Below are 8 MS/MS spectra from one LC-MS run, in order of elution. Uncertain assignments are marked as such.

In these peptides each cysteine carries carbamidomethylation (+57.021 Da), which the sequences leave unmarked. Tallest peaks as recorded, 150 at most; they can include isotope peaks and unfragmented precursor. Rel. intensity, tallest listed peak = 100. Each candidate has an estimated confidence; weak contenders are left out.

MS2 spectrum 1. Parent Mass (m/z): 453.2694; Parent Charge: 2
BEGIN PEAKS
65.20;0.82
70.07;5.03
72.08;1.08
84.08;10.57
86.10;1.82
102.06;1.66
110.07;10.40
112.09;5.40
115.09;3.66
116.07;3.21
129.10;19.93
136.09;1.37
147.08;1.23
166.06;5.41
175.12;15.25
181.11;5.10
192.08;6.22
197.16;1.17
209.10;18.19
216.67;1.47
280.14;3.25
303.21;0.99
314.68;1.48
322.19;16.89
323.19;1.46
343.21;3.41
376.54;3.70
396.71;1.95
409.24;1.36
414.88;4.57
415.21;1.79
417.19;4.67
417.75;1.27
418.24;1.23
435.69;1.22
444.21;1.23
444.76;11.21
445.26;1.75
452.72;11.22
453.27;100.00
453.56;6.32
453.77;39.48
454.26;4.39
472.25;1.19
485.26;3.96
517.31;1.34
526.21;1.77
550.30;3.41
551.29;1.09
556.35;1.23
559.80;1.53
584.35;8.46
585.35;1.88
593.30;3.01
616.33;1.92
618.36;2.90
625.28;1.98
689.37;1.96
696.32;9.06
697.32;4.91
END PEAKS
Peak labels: 175.12 = y1 +R, 322.19 = y2 +F, 550.30 = y4 +VE, 417.75 = y6++ +KR, 584.35 = b5, 689.37 = y5-NH3, 409.24 = y6-NH3++, 556.35 = a5, 444.76 = prec-NH3++, 453.27 = prec++, 72.08 = immonium V, 84.08 = immonium K-NH3, 102.06 = immonium E, 112.09 = immonium R-NH3, 323.19 = y2 13C, 445.26 = prec-NH3++ 13C, 453.77 = prec++ 13C, 585.35 = b5 13C
Candidates, best first:
  AKRVEFR (0.50)
  something unlisted (0.50)
Observed mass: 904.524 Da

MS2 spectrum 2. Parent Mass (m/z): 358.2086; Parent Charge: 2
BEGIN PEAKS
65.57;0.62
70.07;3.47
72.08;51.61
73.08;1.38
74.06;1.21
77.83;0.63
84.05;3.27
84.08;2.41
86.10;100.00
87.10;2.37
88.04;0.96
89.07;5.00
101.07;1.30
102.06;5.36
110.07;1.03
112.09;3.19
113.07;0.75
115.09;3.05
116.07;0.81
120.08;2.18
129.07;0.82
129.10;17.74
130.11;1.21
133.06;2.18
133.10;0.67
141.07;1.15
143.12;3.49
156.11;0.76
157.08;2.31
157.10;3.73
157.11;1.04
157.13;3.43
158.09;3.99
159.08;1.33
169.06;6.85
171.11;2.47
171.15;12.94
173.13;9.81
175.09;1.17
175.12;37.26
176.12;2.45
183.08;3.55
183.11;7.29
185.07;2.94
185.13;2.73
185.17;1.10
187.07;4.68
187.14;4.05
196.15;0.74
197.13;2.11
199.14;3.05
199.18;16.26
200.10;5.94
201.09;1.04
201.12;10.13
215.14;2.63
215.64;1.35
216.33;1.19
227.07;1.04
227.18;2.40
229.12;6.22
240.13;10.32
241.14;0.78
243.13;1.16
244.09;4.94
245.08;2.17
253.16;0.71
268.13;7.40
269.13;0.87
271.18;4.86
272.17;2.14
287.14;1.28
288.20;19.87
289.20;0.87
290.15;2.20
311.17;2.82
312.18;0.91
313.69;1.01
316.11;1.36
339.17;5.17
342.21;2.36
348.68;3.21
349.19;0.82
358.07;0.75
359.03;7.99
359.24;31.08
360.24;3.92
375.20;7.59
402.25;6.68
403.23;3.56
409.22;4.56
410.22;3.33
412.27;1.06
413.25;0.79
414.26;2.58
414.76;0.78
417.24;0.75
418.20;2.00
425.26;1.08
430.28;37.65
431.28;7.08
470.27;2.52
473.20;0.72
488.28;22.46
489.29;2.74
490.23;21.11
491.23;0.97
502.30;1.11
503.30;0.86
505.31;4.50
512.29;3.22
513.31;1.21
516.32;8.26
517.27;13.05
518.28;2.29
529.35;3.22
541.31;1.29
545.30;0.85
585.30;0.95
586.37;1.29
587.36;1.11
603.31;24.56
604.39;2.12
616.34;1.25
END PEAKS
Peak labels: 175.12 = y1 +R, 288.20 = y2 +I, 430.28 = y4 +AA, 529.35 = y5 +V, 586.37 = y6 +G, 187.07 = b2 +EG, 157.11 = y1-H2O, 158.09 = y1-NH3, 271.18 = y2-NH3, 342.21 = y3-NH3, 412.27 = y4-H2O, 413.25 = y4-NH3, 169.06 = b2-H2O, 268.13 = b3-H2O, 339.17 = b4-H2O, 102.06 = a1, 159.08 = a2, 129.10 = GV-CO internal, 143.12 = VA-CO internal, 157.10 = GV internal, 157.13 = AI-CO internal, 171.11 = VA internal, 185.13 = AI internal, 72.08 = immonium V, 84.05 = immonium E-H2O, 86.10 = immonium L/I, 112.09 = immonium R-NH3, 73.08 = immonium V 13C, 87.10 = immonium L/I 13C, 130.11 = GV-CO internal 13C, 176.12 = y1 13C, 289.20 = y2 13C, 431.28 = y4 13C
Candidates, best first:
  EGVAAIR (0.75)
  something unlisted (0.25)
Observed mass: 714.403 Da

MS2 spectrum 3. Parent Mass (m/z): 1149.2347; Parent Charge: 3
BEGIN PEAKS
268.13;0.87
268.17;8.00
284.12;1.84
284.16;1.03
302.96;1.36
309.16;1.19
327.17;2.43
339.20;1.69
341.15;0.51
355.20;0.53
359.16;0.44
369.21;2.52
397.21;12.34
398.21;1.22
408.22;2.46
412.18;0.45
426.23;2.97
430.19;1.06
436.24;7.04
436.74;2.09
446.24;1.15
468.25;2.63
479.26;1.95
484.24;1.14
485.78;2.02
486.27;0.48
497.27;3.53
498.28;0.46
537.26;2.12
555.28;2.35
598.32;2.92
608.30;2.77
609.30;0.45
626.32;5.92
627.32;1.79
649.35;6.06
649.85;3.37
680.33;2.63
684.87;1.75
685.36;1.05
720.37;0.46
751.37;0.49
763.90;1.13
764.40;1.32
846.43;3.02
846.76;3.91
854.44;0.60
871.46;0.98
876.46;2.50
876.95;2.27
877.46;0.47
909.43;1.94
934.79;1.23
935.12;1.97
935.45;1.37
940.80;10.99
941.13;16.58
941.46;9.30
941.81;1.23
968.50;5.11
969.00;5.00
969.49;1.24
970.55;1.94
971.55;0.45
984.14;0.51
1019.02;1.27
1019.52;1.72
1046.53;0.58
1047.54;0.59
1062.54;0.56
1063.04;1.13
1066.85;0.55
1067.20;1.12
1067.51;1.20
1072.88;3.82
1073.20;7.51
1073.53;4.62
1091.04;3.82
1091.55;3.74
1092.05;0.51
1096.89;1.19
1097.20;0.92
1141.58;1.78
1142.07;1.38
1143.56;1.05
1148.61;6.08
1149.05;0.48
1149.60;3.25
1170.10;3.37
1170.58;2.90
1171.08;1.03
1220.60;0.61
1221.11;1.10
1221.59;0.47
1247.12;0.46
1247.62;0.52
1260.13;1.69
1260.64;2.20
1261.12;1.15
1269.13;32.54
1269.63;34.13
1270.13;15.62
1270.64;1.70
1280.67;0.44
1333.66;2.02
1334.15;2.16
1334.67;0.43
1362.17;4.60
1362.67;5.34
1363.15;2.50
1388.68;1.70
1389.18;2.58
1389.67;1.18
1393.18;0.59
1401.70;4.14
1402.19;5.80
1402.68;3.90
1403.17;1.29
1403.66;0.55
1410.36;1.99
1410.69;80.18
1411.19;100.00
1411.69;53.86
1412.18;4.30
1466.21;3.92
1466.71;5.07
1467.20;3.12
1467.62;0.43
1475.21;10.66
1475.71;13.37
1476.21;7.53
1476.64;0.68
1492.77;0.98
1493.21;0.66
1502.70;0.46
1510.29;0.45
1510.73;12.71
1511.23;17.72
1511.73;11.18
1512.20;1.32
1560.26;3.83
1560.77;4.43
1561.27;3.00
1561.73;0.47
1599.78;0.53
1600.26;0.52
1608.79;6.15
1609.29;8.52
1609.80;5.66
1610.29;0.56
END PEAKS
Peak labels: none made
Candidates, best first: unassigned
Observed mass: 3444.682 Da

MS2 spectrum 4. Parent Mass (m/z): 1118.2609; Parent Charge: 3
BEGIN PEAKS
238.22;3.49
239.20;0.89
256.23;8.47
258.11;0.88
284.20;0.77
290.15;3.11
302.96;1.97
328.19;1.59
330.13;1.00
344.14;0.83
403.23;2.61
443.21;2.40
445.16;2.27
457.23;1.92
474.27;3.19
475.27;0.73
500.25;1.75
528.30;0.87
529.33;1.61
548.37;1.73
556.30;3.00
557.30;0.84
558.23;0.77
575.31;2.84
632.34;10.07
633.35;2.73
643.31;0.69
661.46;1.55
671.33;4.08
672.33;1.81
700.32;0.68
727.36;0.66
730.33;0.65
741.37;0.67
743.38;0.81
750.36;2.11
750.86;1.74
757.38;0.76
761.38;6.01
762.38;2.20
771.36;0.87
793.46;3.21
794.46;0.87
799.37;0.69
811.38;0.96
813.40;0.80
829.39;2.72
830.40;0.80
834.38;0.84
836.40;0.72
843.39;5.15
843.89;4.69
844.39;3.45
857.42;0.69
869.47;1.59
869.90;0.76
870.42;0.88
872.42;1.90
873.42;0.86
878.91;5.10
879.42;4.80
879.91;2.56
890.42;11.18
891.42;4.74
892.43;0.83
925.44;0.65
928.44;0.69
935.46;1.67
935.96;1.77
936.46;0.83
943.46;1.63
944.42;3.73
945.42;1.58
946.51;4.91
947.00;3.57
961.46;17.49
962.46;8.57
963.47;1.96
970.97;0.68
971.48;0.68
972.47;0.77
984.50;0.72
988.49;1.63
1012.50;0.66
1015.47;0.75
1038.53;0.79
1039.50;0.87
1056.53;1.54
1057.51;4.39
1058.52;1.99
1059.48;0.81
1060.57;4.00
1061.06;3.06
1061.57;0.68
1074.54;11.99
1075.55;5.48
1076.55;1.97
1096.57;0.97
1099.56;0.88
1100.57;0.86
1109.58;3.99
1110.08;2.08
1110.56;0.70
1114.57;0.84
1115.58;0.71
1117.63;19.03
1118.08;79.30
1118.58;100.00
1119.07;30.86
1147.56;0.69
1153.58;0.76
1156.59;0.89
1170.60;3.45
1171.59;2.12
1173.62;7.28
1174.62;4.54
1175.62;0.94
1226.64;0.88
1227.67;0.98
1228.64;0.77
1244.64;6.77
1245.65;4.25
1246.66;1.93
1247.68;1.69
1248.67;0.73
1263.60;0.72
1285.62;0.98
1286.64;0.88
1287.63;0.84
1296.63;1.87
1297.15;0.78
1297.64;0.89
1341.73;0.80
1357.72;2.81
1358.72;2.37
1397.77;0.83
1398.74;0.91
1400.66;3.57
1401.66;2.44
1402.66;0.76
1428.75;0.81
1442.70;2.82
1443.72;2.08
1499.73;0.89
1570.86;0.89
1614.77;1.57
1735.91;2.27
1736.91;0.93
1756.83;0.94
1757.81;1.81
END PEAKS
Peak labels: none made
Candidates, best first: unassigned
Observed mass: 3351.761 Da
A peptide near this m/z would explain some peaks: DIDRPFLMPIEDVFTITGR (2+), giving 344.14 = b3, 500.25 = b4, 793.46 = y7, 988.49 = b8, 1442.70 = b12, 1735.91 = y15

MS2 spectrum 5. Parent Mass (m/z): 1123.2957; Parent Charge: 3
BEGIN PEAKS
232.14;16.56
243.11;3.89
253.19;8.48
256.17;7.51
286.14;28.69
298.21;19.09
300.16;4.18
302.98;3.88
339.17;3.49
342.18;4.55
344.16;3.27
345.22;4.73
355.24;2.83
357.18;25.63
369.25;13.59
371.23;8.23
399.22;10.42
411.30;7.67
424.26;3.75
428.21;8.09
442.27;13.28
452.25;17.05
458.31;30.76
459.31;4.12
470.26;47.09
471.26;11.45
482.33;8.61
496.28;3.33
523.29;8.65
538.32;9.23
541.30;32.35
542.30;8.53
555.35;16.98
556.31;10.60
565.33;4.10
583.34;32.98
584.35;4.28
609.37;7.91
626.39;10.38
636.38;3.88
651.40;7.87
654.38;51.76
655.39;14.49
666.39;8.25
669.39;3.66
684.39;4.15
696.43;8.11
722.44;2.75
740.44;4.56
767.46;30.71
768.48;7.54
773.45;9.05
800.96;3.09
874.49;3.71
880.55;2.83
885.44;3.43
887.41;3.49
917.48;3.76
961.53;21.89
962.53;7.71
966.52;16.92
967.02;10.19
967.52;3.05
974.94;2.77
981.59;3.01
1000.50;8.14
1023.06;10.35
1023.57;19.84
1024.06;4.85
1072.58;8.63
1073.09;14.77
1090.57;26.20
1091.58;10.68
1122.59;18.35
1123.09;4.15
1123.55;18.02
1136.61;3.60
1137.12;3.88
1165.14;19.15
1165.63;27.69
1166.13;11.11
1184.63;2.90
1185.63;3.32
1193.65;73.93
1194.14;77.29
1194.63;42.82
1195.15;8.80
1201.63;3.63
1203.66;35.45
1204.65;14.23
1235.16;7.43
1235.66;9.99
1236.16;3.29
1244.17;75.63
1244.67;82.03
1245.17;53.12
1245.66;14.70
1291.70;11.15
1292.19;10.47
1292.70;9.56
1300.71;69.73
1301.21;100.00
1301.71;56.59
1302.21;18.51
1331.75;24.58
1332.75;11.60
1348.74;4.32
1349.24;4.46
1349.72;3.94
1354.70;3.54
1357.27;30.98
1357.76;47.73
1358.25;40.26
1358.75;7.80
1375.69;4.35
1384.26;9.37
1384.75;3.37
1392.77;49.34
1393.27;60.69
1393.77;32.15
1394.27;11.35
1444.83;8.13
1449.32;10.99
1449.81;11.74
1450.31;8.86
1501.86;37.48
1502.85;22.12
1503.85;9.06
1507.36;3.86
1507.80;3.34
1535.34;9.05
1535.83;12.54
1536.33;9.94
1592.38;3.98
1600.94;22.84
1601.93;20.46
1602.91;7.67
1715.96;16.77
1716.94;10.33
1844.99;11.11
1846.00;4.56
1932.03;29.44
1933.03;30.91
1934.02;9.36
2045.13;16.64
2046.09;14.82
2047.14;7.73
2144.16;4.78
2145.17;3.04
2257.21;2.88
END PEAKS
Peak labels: none made
Candidates, best first: none found
Observed mass: 3366.865 Da
A peptide near this m/z would explain some peaks: AILGDIAILTGGQVISEDVGLKLESTSLDLLGR (3+), giving 232.14 = y2, 298.21 = b3, 345.22 = y3, 355.24 = b4, 458.31 = y4, 470.26 = b5, 583.34 = b6, 654.38 = b7, 767.46 = b8, 874.49 = y8, 880.55 = b9, 961.53 = y9, 1090.57 = y10, 1203.66 = y11, 1331.75 = y12, 1444.83 = y13, 1501.86 = y14, 1715.96 = y16, 1844.99 = y17, 1932.03 = y18

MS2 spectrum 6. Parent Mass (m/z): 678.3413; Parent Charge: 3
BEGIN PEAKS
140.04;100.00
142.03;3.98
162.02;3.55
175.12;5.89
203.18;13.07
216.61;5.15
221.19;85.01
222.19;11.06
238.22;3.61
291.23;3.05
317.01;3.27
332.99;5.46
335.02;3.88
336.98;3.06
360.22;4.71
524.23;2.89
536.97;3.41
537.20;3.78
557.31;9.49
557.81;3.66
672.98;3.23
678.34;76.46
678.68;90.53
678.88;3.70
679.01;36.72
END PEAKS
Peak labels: none made
Candidates, best first: none found
Observed mass: 2032.002 Da

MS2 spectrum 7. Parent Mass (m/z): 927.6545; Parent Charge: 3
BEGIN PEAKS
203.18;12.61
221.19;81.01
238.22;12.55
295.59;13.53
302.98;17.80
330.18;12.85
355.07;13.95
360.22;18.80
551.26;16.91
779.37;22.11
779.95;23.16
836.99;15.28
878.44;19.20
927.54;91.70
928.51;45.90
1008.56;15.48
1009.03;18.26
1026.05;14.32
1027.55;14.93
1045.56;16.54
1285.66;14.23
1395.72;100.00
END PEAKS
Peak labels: none made
Candidates, best first: not identified
Observed mass: 2779.942 Da

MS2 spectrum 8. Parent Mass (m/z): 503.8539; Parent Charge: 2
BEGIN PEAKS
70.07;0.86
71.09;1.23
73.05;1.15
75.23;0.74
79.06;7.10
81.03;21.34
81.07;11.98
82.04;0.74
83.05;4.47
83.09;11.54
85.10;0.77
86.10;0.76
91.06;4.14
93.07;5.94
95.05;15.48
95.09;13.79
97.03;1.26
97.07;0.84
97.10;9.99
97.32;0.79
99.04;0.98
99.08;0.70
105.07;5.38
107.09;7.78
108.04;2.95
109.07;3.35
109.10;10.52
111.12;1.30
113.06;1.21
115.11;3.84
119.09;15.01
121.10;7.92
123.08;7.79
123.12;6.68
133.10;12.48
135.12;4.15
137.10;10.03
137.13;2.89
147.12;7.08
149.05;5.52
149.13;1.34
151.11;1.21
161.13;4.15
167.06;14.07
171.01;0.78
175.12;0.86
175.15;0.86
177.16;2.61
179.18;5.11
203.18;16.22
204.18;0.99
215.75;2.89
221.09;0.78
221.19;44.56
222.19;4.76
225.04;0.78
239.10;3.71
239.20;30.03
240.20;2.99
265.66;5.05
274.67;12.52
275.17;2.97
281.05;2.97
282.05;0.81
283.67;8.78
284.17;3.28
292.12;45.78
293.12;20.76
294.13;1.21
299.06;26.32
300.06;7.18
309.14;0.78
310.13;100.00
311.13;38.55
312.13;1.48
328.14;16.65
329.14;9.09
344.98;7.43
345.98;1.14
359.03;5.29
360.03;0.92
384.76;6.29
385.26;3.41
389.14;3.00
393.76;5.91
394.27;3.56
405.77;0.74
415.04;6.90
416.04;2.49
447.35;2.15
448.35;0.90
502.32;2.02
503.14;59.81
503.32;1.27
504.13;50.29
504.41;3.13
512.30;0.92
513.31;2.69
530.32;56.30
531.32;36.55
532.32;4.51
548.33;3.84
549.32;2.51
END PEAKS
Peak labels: none made
Candidates, best first: no reliable match
Observed mass: 1005.693 Da

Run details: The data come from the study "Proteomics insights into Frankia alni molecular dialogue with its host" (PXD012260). Origin (species): Frankia alni ACN14a. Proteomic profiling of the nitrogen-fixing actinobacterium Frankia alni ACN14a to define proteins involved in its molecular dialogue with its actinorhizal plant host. Sample conditions: strain: ACN14a. Digestion enzyme: trypsin. Acquisition was done on Q Exactive.